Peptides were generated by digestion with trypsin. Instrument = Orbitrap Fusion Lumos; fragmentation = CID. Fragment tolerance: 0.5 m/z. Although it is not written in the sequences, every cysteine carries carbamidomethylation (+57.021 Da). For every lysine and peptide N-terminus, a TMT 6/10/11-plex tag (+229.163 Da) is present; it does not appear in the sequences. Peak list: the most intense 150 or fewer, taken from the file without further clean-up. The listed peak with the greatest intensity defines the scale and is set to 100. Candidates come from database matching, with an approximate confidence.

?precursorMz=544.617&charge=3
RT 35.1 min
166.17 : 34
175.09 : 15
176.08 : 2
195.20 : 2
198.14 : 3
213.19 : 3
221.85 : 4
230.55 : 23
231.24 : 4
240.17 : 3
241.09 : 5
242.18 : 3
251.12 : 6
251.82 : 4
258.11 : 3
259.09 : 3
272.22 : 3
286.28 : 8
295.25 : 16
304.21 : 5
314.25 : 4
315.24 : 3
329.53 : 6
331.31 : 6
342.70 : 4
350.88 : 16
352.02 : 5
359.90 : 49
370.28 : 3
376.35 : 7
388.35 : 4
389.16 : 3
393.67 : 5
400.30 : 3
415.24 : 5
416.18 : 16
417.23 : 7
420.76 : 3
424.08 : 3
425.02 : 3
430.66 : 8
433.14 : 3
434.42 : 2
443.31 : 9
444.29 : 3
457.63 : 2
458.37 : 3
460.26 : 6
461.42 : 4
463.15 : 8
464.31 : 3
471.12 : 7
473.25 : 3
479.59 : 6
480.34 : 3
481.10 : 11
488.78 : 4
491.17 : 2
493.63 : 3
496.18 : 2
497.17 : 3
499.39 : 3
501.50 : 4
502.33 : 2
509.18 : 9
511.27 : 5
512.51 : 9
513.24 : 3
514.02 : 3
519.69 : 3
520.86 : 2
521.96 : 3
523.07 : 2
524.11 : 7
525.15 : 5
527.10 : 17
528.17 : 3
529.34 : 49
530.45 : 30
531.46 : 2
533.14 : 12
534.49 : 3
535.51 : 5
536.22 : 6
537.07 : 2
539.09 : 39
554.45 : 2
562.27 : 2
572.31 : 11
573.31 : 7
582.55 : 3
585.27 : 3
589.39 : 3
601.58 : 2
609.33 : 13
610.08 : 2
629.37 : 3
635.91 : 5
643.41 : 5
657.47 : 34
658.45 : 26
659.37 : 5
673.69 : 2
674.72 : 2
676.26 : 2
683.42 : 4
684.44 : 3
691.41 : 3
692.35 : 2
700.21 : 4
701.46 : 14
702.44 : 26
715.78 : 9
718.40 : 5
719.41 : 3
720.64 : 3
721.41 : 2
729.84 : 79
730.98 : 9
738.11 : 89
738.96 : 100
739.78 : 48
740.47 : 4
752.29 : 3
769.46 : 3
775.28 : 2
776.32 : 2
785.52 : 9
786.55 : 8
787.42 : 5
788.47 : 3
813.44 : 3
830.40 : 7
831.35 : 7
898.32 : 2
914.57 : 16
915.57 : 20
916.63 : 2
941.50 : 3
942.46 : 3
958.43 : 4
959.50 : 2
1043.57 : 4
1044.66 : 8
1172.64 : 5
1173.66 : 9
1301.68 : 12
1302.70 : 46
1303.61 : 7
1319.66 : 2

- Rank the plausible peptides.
  WLQQEEEERR
Certainty: 99%

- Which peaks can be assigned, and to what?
  729.84 is b9++, 359.90 is y5++, 529.34 is b2, 539.09 is p-H2O+++, 657.47 is b3, 166.17 is y2++, 230.55 is y3++, 295.25 is y4++, 416.18 is b1, 914.57 is b5, 350.88 is y5-H2O++, 175.09 is y1, 1301.68 is b8, 572.31 is y4-NH3, 443.31 is y3-NH3, 785.52 is b4, 460.26 is y3, 331.31 is y2, 1172.64 is b7, 718.40 is y5, 1043.57 is b6, 589.39 is y4, 444.29 is y3-NH3 isotope

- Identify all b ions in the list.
  b1, b2, b3, b4, b5, b6, b7, b8 and b9.

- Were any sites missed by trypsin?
  Yes: after R9 (1 in all).